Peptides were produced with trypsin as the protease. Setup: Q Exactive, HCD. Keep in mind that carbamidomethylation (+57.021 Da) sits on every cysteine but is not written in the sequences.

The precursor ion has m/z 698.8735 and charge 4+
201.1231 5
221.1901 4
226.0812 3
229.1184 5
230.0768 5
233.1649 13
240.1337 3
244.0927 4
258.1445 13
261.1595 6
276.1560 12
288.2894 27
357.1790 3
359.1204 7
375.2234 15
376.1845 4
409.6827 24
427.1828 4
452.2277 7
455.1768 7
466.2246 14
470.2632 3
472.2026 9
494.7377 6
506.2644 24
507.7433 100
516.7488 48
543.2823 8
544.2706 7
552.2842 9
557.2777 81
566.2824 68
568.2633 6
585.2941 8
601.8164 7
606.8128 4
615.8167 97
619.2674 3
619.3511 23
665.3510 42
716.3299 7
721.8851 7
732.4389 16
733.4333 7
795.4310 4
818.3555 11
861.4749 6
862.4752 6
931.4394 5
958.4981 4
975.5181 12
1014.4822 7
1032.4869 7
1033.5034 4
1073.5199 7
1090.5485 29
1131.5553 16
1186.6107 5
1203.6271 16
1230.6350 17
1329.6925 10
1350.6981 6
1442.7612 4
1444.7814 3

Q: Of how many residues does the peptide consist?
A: A total of 23 residues.

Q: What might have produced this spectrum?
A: RFFHDDITVVVIFIDNELLMVEK [very high, 99%]

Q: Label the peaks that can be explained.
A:
201.1231: internal TV
226.0812: internal NE-H2O
229.1184: internal DI
230.0768: internal DN
233.1649: internal IF-CO
244.0927: internal NE
258.1445: y2-H2O
261.1595: internal IF
276.1560: y2
357.1790: internal NEL
359.1204: internal DNE
375.2234: y3
376.1845: internal FID
409.6827: b6 2+
466.2246: b7 2+
470.2632: internal NELL
472.2026: internal IDNE
506.2644: y4
507.7433: b8-H2O 2+
516.7488: b8 2+
557.2777: b9-H2O 2+
566.2824: b9 2+
606.8128: b10-H2O 2+
615.8167: b10 2+
619.3511: y5
665.3510: b11 2+
721.8851: b12 2+
732.4389: y6
795.4310: b13 2+
818.3555: b6
861.4749: y7
862.4752: y7 isotope
931.4394: b7
958.4981: y8-NH3
975.5181: y8
1014.4822: b8-H2O
1032.4869: b8
1073.5199: y9-NH3
1090.5485: y9
1131.5553: b9
1186.6107: y10-NH3
1203.6271: y10
1230.6350: b10
1329.6925: b11
1350.6981: y11